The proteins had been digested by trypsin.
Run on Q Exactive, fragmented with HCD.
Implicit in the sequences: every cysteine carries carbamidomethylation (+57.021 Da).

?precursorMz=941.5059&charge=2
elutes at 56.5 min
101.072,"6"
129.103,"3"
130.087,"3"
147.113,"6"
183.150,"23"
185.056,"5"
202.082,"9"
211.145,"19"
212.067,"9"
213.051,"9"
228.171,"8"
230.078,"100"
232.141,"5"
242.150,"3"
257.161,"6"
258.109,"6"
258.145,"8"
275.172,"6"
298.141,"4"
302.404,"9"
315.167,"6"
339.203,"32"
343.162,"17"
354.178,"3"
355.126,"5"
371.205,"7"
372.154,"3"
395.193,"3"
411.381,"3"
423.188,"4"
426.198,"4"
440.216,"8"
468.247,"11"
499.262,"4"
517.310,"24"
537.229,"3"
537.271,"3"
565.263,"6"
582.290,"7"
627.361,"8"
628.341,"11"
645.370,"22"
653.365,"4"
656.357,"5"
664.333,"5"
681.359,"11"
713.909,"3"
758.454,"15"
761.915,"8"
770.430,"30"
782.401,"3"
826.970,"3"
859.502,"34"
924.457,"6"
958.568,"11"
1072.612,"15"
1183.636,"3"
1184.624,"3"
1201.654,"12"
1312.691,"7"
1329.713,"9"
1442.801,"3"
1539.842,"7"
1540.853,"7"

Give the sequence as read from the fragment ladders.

The precursor m/z of 941.5059 at charge 2+ translates to a neutral mass of 1880.997 Da.

Start at 19.018 (water plus a proton) and follow the y series from the C-terminus:
y1 147.113: +128.095 = K
y2 275.172: +128.059 = Q
y? 517.310: +242.138 = a gap that could be E + L/I, or K + N
y? 645.370: +128.060 = Q
y? 758.454: +113.084 = L/I
y? 859.502: +101.048 = T
y? 958.568: +99.066 = V
y? 1072.612: +114.044 = N
y? 1201.654: +129.042 = E
y? 1329.713: +128.059 = Q
y? 1442.801: +113.088 = L/I
y? 1539.842: +97.041 = P
Step from the final y ion to the whole peptide (MH+): 342.16 = a gap that could be R + W

b ladder, starting at 1.007 for a proton, read from the N-terminus:
b2 230.078: +229.071 = a gap that could be D + N
b3 343.162: +113.084 = L/I
b4 440.216: +97.054 = P
b6 681.359: +241.143 = a gap that could be L/I + Q

Combined: <gap 229.071>LPLQENVTLQ<gap 242.138>QK. These steps give only the mass of each gap. Leu and Ile weigh the same, so both are written L.

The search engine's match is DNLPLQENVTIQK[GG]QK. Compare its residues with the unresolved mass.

DN accounts for the 229.071 gap (calc. 229.070).
K[GG] accounts for the 242.138 gap (calc. 242.138).
Peptide mass: 1880.996 Da (calculated).

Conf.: 99%
Annotation: [(101.072, "imm Q"), (129.103, "y1-H2O"), (130.087, "y1-NH3"), (147.113, "y1"), (183.150, "int. LP-CO"), (202.082, "a2"), (211.145, "int. LP"), (212.067, "b2-H2O"), (213.051, "b2-NH3"), (230.078, "b2"), (242.150, "int. LQ"), (257.161, "y2-H2O"), (258.109, "int. QE"), (258.145, "y2-NH3"), (275.172, "y2"), (315.167, "a3"), (339.203, "int. PLQ"), (343.162, "b3"), (371.205, "int. QK[GG]"), (372.154, "int. QEN"), (423.188, "b4-NH3"), (440.216, "b4"), (468.247, "int. PLQE"), (499.262, "int. QK[GG]Q"), (517.310, "y3"), (582.290, "int. PLQEN"), (627.361, "y4-H2O"), (628.341, "y4-NH3"), (645.370, "y4"), (653.365, "a6"), (656.357, "y10-H2O(2+)"), (664.333, "b6-NH3"), (681.359, "b6"), (758.454, "y5"), (761.915, "y12-NH3(2+)"), (770.430, "y12(2+)"), (826.970, "y13(2+)"), (859.502, "y6"), (958.568, "y7"), (1072.612, "y8"), (1183.636, "y9-H2O"), (1184.624, "y9-NH3"), (1201.654, "y9"), (1312.691, "y10-NH3"), (1329.713, "y10"), (1442.801, "y11"), (1539.842, "y12"), (1540.853, "y12+i")]